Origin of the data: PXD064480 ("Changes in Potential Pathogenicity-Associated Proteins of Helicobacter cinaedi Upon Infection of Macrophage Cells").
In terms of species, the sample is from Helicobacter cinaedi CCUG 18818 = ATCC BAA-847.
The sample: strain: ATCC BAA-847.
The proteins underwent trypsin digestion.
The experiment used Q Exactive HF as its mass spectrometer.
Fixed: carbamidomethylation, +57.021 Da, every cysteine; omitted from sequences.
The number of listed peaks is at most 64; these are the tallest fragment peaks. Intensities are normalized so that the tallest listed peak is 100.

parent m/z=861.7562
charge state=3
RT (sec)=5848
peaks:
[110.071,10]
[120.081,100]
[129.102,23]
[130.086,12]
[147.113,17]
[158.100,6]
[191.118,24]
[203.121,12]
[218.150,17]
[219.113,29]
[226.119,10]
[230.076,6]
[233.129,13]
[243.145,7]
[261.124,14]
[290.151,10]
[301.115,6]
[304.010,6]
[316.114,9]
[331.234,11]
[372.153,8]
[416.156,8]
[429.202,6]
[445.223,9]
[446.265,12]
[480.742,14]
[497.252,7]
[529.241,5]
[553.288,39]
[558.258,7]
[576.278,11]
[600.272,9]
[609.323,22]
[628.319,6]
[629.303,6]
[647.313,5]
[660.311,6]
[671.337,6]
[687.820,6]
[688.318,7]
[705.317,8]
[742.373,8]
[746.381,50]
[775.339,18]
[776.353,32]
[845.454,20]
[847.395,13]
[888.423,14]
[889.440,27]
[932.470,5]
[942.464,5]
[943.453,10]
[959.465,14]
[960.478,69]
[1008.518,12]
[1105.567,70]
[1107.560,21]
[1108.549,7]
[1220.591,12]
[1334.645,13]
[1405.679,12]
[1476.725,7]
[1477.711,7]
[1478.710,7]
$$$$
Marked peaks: 147.11 y1 +K, 218.15 y2 +A, 331.23 y3 +L, 446.27 y4 +D, 609.32 y5 +Y, 746.38 y6 +H, 845.45 y7 +V, 1008.52 y8 +Y, 1105.57 y9 +P, 553.29 y9++, 1220.59 y10 +D, 1334.65 y11 +N, 1405.68 y12 +A, 1476.73 y13 +A, 219.11 b2 +FA, 576.28 b5 +NKD, 705.32 b6 +E, 776.35 b7 +A, 889.44 b8 +L, 445.22 b8++, 960.48 b9 +A, 480.74 b9++, 1107.56 b10 +F, 1478.71 b14, 129.10 y1-H2O, 130.09 y1-NH3, 558.26 b5-H2O, 942.46 b9-H2O, 943.45 b9-NH3, 191.12 a2, 230.08 ND internal, 233.13 PY-CO internal, 243.15 NK internal, 261.12 PY internal, 290.15 AFA internal, 301.12 AND internal, 316.11 DEA internal, 372.15 AAND internal, 416.16 HYD internal, 497.25 PYVH internal, 529.24 HYDL internal, 660.31 PYVHY internal, 775.34 PYVHYD internal, 110.07 immonium H, 120.08 immonium F
Sequence: FANKDEALAFAANDPYVHYDLAK
Confidence in the match: confident, 99%
Lower-ranked matches: nothing close
Matched intensity: 85%; Bond coverage: 19 of 22; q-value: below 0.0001